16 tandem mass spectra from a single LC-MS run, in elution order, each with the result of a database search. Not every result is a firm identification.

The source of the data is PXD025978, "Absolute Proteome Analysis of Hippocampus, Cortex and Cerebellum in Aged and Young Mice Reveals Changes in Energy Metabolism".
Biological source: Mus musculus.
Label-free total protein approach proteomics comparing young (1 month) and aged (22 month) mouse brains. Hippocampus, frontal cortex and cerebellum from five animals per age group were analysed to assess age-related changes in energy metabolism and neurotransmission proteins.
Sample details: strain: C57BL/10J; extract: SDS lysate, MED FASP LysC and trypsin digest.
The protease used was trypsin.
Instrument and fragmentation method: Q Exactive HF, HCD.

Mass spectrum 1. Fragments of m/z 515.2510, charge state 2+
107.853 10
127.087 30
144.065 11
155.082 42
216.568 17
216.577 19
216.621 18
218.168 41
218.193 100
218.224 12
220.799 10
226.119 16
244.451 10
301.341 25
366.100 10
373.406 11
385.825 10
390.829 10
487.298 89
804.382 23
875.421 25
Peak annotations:
487.298 → y4
804.382 → y7 +SDD
875.421 → y8 +A
155.082 → b2 +GP
226.119 → b3 +A
127.087 → a2
Assignment: GPASDDPRSK
Confidence in the match: fairly high, 90%

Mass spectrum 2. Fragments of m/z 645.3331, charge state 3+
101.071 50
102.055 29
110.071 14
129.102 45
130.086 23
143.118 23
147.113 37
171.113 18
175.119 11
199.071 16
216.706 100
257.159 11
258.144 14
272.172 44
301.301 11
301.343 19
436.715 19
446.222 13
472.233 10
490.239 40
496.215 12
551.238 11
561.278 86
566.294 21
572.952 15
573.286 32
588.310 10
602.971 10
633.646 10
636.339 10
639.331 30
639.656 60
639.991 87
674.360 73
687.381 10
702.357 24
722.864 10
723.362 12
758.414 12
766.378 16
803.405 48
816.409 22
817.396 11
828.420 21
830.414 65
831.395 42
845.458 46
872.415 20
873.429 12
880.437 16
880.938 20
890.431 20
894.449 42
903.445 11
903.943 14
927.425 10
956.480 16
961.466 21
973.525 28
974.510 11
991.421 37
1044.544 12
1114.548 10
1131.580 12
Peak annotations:
147.113 → y1 +K
687.381 → y5
758.414 → y6 +A
845.458 → y7 +S
973.525 → y8 +Q
1044.544 → y9 +A
1131.580 → y10 +S
566.294 → y10++
490.239 → b4
561.278 → b5 +A
674.360 → b6 +I
803.405 → b7 +E
890.431 → b8 +S
961.466 → b9 +A
702.357 → b13++
766.378 → b14++ +Q
830.414 → b15++ +Q
894.449 → b16++ +Q
129.102 → y1-H2O
130.086 → y1-NH3
257.159 → y2-H2O
258.144 → y2-NH3
828.420 → y7-NH3
956.480 → y8-NH3
1114.548 → y10-NH3
880.437 → y16-H2O++
880.938 → y16-NH3++
472.233 → b4-H2O
872.415 → b8-H2O
436.715 → b8-H2O++
639.331 → prec-H2O+++
639.656 → prec-NH3+++
101.071 → imm Q
102.055 → imm E
639.991 → prec-NH3+++ iso1
Assignment: RAFDAIESAQSARQQQK
Confidence in the match: high, 99%

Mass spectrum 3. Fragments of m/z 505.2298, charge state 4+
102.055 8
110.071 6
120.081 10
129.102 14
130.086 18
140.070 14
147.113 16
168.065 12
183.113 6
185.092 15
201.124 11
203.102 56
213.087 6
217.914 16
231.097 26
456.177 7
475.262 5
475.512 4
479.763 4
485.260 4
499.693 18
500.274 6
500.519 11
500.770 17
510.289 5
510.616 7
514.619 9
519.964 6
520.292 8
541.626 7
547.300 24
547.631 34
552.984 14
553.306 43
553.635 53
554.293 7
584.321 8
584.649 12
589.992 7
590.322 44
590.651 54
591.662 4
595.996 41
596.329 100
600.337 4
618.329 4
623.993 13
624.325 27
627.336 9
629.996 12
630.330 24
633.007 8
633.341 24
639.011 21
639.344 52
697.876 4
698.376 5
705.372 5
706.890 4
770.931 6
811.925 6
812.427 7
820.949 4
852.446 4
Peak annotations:
147.113 → y1 +K
705.372 → y5
852.446 → y6 +F
554.293 → y9++ +SPA
456.177 → b7++
499.693 → b8++ +S
129.102 → y1-H2O
130.086 → y1-NH3
102.055 → imm E
110.071 → imm H
120.081 → imm F
Assignment: HDREEEDSPAFWRSEK
Confidence in the match: fairly high, 90%

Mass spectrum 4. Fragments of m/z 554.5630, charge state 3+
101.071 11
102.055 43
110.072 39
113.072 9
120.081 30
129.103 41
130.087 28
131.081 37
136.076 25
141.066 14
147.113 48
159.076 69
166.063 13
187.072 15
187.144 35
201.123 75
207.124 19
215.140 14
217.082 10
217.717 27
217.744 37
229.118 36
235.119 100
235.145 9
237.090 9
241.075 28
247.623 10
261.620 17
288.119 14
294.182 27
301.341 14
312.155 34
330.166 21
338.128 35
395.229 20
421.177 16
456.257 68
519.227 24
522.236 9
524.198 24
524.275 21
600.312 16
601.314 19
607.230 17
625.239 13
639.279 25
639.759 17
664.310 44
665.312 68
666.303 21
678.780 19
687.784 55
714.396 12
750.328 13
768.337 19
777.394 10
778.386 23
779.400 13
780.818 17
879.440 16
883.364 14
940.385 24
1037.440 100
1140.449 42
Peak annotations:
147.113 → y1 +K
294.182 → y2 +F
395.229 → y3 +T
524.275 → y4 +E
768.337 → y6 +ED
883.364 → y7 +D
940.385 → y8 +G
1037.440 → y9 +P
519.227 → y9++
1140.449 → y10 +C
687.784 → y12++ +PH
780.818 → y14++ +GE
159.076 → b2 +TG
288.119 → b3 +E
522.236 → b5 +PH
261.620 → b5++
625.239 → b6 +C
129.103 → y1-H2O
130.087 → y1-NH3
750.328 → y6-H2O
678.780 → y12-H2O++
141.066 → b2-H2O
607.230 → b6-H2O
131.081 → a2
187.072 → GE internal
207.124 → PH-CO internal
235.119 → PH internal
241.075 → HC internal
338.128 → PHC internal
102.055 → imm E
110.072 → imm H
120.081 → imm F
Assignment: TGEPHCPGDEDETFK
Confidence in the match: high, 99%

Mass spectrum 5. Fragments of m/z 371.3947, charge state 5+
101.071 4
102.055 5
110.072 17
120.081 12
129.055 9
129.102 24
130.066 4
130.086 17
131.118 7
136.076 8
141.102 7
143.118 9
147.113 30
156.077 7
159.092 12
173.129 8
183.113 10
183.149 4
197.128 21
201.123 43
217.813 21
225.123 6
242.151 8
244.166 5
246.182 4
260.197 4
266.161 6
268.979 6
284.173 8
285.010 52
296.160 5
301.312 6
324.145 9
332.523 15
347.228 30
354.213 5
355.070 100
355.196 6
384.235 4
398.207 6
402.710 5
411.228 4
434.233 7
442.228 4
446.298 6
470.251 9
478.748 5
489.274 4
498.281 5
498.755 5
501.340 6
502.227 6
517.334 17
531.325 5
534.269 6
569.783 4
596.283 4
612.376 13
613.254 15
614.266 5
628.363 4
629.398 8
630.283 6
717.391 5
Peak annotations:
147.113 → y1 +K
284.173 → y2 +H
470.251 → y3 +W
498.281 → y8++
332.523 → y8+++
129.102 → y1-H2O
130.086 → y1-NH3
266.161 → y2-H2O
201.123 → a2
384.235 → IRN internal
502.227 → TRED internal
101.071 → imm Q
102.055 → imm E
110.072 → imm H
159.092 → imm W
Assignment: DLQTREDIRNAAWHK
Confidence in the match: fairly high, 90%

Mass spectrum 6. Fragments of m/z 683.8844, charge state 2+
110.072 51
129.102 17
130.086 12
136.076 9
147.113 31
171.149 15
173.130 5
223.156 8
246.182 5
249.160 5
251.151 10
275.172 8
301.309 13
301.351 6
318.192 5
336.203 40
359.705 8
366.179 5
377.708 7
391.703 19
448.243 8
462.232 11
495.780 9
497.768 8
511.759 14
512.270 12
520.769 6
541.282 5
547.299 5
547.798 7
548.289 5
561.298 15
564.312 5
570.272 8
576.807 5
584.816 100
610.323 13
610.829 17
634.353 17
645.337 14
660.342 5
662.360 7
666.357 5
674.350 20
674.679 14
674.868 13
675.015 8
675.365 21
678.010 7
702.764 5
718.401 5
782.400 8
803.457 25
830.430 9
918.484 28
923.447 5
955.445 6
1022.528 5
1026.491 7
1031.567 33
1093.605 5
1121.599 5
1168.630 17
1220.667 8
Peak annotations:
147.113 → y1 +K
246.182 → y2 +V
548.289 → y5 +GNM
803.457 → y7 +VR
918.484 → y8 +D
1031.567 → y9 +L
1168.630 → y10 +H
584.816 → y10++
634.353 → y11++ +V
336.203 → b3 +VVH
564.312 → b5 +LD
495.780 → b9++
1121.599 → b10 +M
561.298 → b10++
1220.667 → b11 +V
610.829 → b11++
129.102 → y1-H2O
130.086 → y1-NH3
318.192 → b3-H2O
171.149 → a2
675.365 → prec-NH3++
223.156 → HL-CO internal
251.151 → HL internal
366.179 → HLD internal
110.072 → imm H
Assignment: VVHLDVRGNMVK
Confidence in the match: high, 99%

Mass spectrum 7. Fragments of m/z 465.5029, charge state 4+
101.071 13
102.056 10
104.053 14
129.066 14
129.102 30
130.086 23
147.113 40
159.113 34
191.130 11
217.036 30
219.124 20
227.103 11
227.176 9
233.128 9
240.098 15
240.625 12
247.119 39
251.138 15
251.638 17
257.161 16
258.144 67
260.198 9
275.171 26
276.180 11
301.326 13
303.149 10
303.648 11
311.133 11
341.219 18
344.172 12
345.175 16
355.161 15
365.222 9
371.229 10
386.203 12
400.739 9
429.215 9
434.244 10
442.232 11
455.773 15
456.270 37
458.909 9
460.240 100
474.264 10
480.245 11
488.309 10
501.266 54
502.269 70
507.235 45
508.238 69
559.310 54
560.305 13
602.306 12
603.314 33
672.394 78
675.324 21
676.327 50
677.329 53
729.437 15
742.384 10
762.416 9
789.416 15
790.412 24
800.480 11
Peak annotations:
147.113 → y1 +K
729.437 → y7
365.222 → y7++
800.480 → y8 +A
400.739 → y8++
129.102 → y1-H2O
130.086 → y1-NH3
159.113 → a2
101.071 → imm Q
102.056 → imm E
104.053 → imm M
Assignment: SVQRGSLAEMAGLQAGRK
Confidence in the match: low, 60%
Alternatives: something else (low, 40%)

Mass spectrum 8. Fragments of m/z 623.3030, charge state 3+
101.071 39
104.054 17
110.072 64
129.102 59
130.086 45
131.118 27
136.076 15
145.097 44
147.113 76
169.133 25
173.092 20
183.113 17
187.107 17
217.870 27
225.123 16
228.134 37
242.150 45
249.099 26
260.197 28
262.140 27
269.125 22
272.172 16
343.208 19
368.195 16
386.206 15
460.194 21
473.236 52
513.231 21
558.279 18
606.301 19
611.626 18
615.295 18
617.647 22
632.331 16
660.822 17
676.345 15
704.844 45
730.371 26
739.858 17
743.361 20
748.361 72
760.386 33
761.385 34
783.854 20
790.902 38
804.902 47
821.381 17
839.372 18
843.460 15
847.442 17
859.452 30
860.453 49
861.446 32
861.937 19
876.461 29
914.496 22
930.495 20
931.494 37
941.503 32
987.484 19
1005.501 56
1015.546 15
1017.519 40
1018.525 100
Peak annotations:
147.113 → y1 +K
262.140 → y2 +D
473.236 → y4 +PN
730.371 → y7 +GSL
843.460 → y8 +L
914.496 → y9 +A
1015.546 → y10 +T
513.231 → b9++
129.102 → y1-H2O
130.086 → y1-NH3
249.099 → b2-NH3
101.071 → a1
110.072 → imm H
Assignment: QHTDSFHTALGSLPNDK
Confidence in the match: fairly high, 90%
Likely interfering peptide: LQESLM[Oxidation]SVAPR [z=2] - b2 242.150, y2 272.172, y3 343.208, y6 676.345, y8 876.461, y9 1005.501

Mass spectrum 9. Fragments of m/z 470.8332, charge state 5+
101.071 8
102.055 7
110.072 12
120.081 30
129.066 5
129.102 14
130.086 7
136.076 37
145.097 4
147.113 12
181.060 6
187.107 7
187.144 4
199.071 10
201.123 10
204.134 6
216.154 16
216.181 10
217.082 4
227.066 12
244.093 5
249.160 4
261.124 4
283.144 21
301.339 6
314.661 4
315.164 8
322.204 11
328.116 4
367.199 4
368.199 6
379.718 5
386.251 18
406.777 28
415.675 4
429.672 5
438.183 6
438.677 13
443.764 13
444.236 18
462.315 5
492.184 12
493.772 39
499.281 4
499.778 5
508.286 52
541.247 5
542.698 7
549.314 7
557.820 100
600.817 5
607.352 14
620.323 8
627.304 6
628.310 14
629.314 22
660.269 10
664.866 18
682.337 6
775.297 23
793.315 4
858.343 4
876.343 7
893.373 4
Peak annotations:
147.113 → y1 +K
386.251 → y6++
443.764 → y7++ +D
508.286 → y8++ +E
557.820 → y9++ +V
607.352 → y10++ +V
664.866 → y11++ +D
793.315 → b8
129.102 → y1-H2O
130.086 → y1-NH3
499.281 → y8-H2O++
499.778 → y8-NH3++
227.066 → b2-H2O
492.184 → b5-H2O
660.269 → b7-H2O
775.297 → b8-H2O
876.343 → b9-H2O
438.677 → b9-H2O++
102.055 → a1
217.082 → a2
129.066 → GA internal
244.093 → QD internal
101.071 → imm Q
110.072 → imm H
Assignment: EDGAHPADTQDVVEDALRQRK
Confidence in the match: fairly high, 90%

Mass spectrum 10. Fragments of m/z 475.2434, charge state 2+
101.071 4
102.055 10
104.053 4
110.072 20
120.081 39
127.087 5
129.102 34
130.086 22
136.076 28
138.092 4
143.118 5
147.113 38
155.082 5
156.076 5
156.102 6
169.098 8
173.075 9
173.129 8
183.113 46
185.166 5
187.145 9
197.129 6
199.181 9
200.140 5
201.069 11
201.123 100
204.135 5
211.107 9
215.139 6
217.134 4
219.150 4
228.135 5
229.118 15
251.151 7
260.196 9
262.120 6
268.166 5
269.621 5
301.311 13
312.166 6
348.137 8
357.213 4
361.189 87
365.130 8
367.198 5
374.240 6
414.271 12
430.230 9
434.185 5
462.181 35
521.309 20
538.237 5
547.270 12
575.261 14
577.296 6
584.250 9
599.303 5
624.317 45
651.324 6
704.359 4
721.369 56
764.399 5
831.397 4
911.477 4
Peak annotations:
147.113 → y1 +K
260.196 → y2 +I
374.240 → y3 +N
521.309 → y4 +F
624.317 → y5 +C
721.369 → y6 +P
361.189 → y6++
229.118 → b2 +EV
129.102 → y1-H2O
130.086 → y1-NH3
357.213 → y3-NH3
211.107 → b2-H2O
102.055 → a1
201.123 → a2
173.075 → PC-CO internal
197.129 → VP internal
200.140 → NI-CO internal
201.069 → PC internal
228.135 → NI internal
262.120 → FN internal
348.137 → PCF internal
365.130 → CFN internal
462.181 → PCFN internal
575.261 → PCFNI internal
120.081 → imm F
Assignment: EVPCFNIK
Confidence in the match: high, 99%

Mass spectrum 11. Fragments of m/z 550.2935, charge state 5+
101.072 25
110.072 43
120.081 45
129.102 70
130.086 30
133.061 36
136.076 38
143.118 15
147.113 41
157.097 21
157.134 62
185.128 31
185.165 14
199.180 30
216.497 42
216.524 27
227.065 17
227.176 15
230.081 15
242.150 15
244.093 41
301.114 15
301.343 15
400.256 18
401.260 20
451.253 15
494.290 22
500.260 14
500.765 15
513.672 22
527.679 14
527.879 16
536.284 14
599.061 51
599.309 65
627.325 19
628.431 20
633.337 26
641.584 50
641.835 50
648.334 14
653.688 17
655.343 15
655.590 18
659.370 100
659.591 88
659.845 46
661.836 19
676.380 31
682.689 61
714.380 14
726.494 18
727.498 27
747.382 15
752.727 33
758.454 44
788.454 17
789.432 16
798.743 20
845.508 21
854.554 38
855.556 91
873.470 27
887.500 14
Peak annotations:
147.113 → y1 +K
758.454 → y7
494.290 → y9++ +TQ
633.337 → y11++ +YD
661.836 → y12++ +G
714.380 → y19+++
752.727 → y20+++ +D
527.679 → y24^5
185.128 → b2 +LA
242.150 → b3 +G
129.102 → y1-H2O
130.086 → y1-NH3
157.134 → a2
101.072 → imm Q
110.072 → imm H
136.076 → imm Y
527.879 → y24^5 iso1
Assignment: LAGLHDAILRMPHGYDTQVGERGLK
Confidence in the match: fairly high, 90%

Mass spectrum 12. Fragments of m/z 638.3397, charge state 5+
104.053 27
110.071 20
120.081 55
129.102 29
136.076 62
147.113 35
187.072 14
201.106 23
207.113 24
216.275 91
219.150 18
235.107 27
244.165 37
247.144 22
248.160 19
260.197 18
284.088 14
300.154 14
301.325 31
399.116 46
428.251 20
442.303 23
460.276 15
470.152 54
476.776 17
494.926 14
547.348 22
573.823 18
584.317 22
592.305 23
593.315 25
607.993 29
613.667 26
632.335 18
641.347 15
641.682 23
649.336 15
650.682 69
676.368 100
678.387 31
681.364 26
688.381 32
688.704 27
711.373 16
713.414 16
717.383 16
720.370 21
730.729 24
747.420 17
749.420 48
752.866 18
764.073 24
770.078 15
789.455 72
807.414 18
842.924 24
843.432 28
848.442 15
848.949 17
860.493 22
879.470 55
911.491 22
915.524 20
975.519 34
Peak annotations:
147.113 → y1 +K
248.160 → y2 +T
547.348 → y5 +TVV
678.387 → y6 +M
749.420 → y7 +A
676.368 → b6
573.823 → b10++
747.420 → b13++ +LPH
584.317 → b16+++ +AGE
911.491 → b17++ +A
607.993 → b17+++
975.519 → b18++ +Q
650.682 → b18+++
688.381 → b19+++ +L
717.383 → b20+++ +S
770.078 → b22+++ +GT
129.102 → y1-H2O
104.053 → imm M
110.071 → imm H
120.081 → imm F
Assignment: SVFRSVQVSRLPHAGEAQLSGTMAMTVVTK
Confidence in the match: fairly high, 90%

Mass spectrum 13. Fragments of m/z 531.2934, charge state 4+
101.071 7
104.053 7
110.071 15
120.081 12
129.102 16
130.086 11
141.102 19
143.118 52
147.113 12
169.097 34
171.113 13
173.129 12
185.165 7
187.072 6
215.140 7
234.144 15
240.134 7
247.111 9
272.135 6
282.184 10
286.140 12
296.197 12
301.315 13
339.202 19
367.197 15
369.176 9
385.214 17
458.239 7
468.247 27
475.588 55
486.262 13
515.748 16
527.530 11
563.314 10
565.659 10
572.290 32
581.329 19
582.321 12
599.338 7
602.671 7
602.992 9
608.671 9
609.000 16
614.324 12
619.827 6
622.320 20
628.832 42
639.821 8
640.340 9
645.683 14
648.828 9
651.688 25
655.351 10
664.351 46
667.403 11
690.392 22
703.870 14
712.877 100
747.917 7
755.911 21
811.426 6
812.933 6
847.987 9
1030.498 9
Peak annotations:
147.113 → y1 +K
234.144 → y2 +S
458.239 → y4 +SH
1030.498 → y9
515.748 → y9++
572.290 → y10++ +I
628.832 → y11++ +I
664.351 → y12++ +A
712.877 → y13++ +P
475.588 → y13+++
812.933 → y15++ +TV
187.072 → b2 +EG
286.140 → b3 +V
599.338 → b6 +VIT
129.102 → y1-H2O
130.086 → y1-NH3
619.827 → y11-H2O++
655.351 → y12-H2O++
703.870 → y13-H2O++
367.197 → b4-H2O
581.329 → b6-H2O
141.102 → PA-CO internal
169.097 → PA internal
215.140 → IT internal
110.071 → imm H
Assignment: EGVVITVPAIISERAESHSK
Confidence in the match: high, 99%

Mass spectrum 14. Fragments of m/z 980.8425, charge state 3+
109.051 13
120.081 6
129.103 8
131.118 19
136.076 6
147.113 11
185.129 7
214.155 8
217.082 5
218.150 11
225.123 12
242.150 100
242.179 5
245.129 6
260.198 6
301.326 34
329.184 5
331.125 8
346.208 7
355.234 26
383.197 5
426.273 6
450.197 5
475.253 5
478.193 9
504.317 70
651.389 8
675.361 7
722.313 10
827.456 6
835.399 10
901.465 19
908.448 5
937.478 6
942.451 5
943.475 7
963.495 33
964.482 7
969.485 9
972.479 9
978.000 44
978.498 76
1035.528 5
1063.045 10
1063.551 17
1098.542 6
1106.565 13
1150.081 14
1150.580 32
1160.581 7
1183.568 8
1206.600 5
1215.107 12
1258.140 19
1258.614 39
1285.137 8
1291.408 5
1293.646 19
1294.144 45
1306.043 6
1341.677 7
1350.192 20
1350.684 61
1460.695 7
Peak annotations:
147.113 → y1 +K
218.150 → y2 +A
346.208 → y3 +Q
475.253 → y4 +E
675.361 → y6 +SI
901.465 → y8 +PE
1160.581 → y11 +TGT
978.000 → y18++
1063.045 → y20++ +GI
1106.565 → y21++ +S
1150.081 → y22++ +S
1258.140 → y24++ +SE
1293.646 → y25++ +A
1350.192 → y26++ +I
242.150 → b2 +IQ
355.234 → b3 +I
426.273 → b4 +A
129.103 → y1-H2O
329.184 → y3-NH3
1285.137 → y25-NH3++
1341.677 → y26-NH3++
225.123 → b2-NH3
969.485 → b10-NH3
1350.684 → b13-H2O
214.155 → a2
185.129 → IA internal
217.082 → SE internal
978.498 → y18++ iso1
1063.551 → y20++ iso1
1150.580 → y22++ iso1
1294.144 → y25++ iso1
Assignment: IQIASESSGIPERPCVLTGTPESIEQAK
Confidence in the match: fairly high, 90%

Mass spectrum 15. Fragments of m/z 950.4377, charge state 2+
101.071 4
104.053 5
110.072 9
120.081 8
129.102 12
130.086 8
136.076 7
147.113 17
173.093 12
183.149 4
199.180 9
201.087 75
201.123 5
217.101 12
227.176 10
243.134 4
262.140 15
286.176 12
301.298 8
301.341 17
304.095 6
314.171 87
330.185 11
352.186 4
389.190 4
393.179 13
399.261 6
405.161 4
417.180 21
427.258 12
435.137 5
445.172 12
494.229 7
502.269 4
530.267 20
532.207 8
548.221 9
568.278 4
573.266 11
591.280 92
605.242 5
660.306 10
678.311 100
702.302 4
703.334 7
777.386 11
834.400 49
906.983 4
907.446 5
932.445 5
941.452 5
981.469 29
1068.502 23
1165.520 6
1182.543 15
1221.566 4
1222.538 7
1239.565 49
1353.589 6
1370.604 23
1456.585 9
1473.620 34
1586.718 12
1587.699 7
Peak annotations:
147.113 → y1 +K
262.140 → y2 +D
393.179 → y3 +M
494.229 → y4 +T
591.280 → y5 +P
678.311 → y6 +S
777.386 → y7 +V
834.400 → y8 +G
981.469 → y9 +F
1068.502 → y10 +S
1182.543 → y11 +N
1239.565 → y12 +G
1370.604 → y13 +M
1473.620 → y14 +C
201.087 → b2 +AE
314.171 → b3 +I
427.258 → b4 +L
530.267 → b5 +C
129.102 → y1-H2O
130.086 → y1-NH3
573.266 → y5-H2O
660.306 → y6-H2O
1165.520 → y11-NH3
1221.566 → y12-H2O
1353.589 → y13-NH3
1456.585 → y14-NH3
173.093 → a2
286.176 → a3
399.261 → a4
502.269 → a5
199.180 → IL-CO internal
217.101 → LC internal
227.176 → IL internal
243.134 → EI internal
330.185 → ILC internal
405.161 → LCMG internal
417.180 → SPTM internal
445.172 → PTMD internal
104.053 → imm M
120.081 → imm F
Assignment: AEILCMGNSFGVSPTMDK
Confidence in the match: high, 99%

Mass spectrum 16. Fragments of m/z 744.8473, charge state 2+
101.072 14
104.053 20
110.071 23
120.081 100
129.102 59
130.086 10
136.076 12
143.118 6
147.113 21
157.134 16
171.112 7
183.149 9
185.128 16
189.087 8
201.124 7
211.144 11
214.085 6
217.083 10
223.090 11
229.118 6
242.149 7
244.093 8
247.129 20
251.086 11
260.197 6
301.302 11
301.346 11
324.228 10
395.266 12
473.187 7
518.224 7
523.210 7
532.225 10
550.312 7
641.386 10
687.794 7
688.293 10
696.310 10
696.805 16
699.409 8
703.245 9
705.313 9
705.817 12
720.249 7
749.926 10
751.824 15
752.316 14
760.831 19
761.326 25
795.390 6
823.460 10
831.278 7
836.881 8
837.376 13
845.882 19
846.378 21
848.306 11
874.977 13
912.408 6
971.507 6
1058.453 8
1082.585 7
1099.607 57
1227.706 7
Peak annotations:
247.129 → y2 +LD
641.386 → y6
217.083 → b2 +SE
720.249 → b6
848.306 → b7 +Q
1058.453 → b9 +PL
229.118 → y2-H2O
831.278 → b7-NH3
189.087 → a2
101.072 → imm Q
104.053 → imm M
Assignment: SEEENMQPLLALD
Confidence in the match: fairly high, 90%